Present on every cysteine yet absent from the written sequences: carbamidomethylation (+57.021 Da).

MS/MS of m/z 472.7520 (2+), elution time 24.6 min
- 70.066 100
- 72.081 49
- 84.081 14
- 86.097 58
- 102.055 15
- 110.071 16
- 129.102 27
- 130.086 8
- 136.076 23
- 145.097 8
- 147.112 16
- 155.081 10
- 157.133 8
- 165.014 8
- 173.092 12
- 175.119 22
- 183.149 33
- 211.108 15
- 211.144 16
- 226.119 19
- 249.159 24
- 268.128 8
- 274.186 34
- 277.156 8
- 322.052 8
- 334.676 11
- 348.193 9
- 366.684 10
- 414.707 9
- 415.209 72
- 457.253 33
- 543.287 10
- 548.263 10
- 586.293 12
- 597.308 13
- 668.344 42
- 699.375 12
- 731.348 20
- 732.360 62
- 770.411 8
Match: LYAAHDVR
Reliability: very high, 98%
Modifications: none
Elemental formula: C42H65N13O12
Cleavages seen: 4 of 7
Protein match: NADH-dependent dihydrogenase (RAM_03135, A0A9R0U614)
Location: 128-135
Measured neutral mass: 943.489 Da
What each peak is:
- 70.066 100 [unassigned]
- 72.081 49 [immonium V]
- 84.081 14 [unassigned]
- 86.097 58 [immonium L/I]
- 102.055 15 [unassigned]
- 110.071 16 [immonium H]
- 129.102 27 [unassigned]
- 130.086 8 [unassigned]
- 136.076 23 [immonium Y]
- 145.097 8 [unassigned]
- 147.112 16 [unassigned]
- 155.081 10 [unassigned]
- 157.133 8 [unassigned]
- 165.014 8 [unassigned]
- 173.092 12 [unassigned]
- 175.119 22 [y1+]
- 183.149 33 [unassigned]
- 211.108 15 [unassigned]
- 211.144 16 [unassigned]
- 226.119 19 [unassigned]
- 249.159 24 [a2+]
- 268.128 8 [unassigned]
- 274.186 34 [y2+]
- 277.156 8 [b2+]
- 322.052 8 [unassigned]
- 334.676 11 [y6++]
- 348.193 9 [b3+]
- 366.684 10 [unassigned]
- 414.707 9 [unassigned]
- 415.209 72 [unassigned]
- 457.253 33 [unassigned]
- 543.287 10 [unassigned]
- 548.263 10 [unassigned]
- 586.293 12 [unassigned]
- 597.308 13 [y5+]
- 668.344 42 [y6+]
- 699.375 12 [unassigned]
- 731.348 20 [unassigned]
- 732.360 62 [unassigned]
- 770.411 8 [unassigned]

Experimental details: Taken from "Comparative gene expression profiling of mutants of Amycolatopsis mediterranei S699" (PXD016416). Organism: Amycolatopsis mediterranei S699. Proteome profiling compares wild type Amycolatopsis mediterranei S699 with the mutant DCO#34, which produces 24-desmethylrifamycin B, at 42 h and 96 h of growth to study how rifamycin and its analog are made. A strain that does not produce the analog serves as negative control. For digestion, trypsin was used. The spectra were recorded on Q Exactive.